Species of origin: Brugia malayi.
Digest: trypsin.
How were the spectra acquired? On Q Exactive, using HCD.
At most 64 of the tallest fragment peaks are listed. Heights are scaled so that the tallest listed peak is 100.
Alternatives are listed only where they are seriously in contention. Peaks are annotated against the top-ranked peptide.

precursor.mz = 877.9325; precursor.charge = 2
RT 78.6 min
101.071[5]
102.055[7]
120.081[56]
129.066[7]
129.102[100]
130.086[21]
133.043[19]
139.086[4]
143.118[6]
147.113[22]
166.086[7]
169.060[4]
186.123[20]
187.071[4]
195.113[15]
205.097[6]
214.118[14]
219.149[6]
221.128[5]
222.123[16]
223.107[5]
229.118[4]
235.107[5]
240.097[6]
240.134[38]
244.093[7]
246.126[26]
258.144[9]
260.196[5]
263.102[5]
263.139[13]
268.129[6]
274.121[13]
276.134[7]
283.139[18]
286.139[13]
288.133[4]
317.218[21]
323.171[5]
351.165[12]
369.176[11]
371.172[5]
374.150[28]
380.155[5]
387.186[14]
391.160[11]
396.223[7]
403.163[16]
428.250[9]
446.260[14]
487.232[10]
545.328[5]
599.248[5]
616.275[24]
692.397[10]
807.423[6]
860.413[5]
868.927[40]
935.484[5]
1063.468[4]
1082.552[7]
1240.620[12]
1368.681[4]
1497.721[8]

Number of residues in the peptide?
15 residues in total.

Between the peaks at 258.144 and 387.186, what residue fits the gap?
The spacing comes out at 129.042. That corresponds to glutamate (E), residue mass 129.043.

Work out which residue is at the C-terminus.
K, that is, lysine.

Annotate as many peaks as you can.
y1+ +K 147.113
y2+ +L 260.196
y3+ +G 317.218
y4+ +E 446.260
y5+ +V 545.328
y6+ +F 692.397
y7+ +D 807.423
y8+ +Q 935.484
y9+ +F 1082.552
y11+ +GT 1240.620
y12+ +Q 1368.681
y13+ +E 1497.721
b2+ +EK 258.144
b3+ +E 387.186
b9+ 1063.468
y1-H2O+ 129.102
y1-NH3+ 130.086
y4-H2O+ 428.250
b2-H2O+ 240.134
b3-H2O+ 369.176
a1+ 102.055
precursor-H2O++ 868.927
int VEG-H2O 268.129
int VEG 286.139
int FQD 391.160
imm. Q 101.071
imm. F 120.081

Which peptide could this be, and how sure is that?
EKEQGTFQDFVEGLK
Estimated confidence: 99%
Other possibilities: n/a

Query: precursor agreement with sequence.
The calculated m/z comes out at 877.9334, for an error of -1.0 ppm.

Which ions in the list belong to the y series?
y1, y2, y3, y4, y5, y6, y7, y8, y9, y11, y12 and y13.

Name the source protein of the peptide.
BMA-MLC-3 (bma-mlc-3, A0A0I9N6H9), residues 74 to 88.